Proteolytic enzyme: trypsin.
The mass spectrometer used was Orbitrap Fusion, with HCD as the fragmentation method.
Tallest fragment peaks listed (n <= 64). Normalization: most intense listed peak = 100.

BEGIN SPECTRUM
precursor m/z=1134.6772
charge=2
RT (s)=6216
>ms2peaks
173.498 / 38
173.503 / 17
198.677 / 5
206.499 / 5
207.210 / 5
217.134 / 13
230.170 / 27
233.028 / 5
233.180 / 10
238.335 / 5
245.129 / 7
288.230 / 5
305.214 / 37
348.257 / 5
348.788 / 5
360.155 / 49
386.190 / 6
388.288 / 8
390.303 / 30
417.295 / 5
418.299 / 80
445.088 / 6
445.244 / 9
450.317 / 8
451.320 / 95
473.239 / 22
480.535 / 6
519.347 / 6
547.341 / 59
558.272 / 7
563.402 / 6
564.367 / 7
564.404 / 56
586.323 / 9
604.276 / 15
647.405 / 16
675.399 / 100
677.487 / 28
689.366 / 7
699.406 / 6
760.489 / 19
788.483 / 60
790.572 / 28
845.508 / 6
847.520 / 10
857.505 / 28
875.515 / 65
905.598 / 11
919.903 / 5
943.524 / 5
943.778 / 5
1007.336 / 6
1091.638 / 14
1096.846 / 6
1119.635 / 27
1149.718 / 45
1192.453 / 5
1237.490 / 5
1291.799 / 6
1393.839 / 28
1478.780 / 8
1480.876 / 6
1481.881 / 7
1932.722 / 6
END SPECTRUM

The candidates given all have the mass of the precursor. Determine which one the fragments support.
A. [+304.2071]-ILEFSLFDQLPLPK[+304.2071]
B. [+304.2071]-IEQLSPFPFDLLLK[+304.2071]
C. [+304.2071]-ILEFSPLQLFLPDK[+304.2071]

Option B: [+304.2071]-IEQLSPFPFDLLLK[+304.2071]. b and y ions matched in the spectrum: 2 for A, 15 for B and 2 for C.

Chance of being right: 0.99
Identified fragments:
- 451.320: y1
- 564.404: y2
- 677.487: y3
- 790.572: y4
- 905.598: y5
- 1149.718: y7
- 1393.839: y9
- 1480.876: y10
- 418.299: b1
- 547.341: b2
- 675.399: b3
- 788.483: b4
- 875.515: b5
- 1119.635: b7
- 1478.780: b10
- 857.505: b5-H2O
- 390.303: a1
- 519.347: a2
- 647.405: a3
- 760.489: a4
- 847.520: a5
- 1091.638: a7
- 217.134: PF-CO internal
- 245.129: PF internal
- 360.155: PFD internal
- 445.244: LSPF internal
- 473.239: PFDL internal
- 586.323: PFDLL internal
- 604.276: PFPFD internal
- 699.406: PFDLLL internal
- 305.214: whole tag
- 1481.881: y10 isotope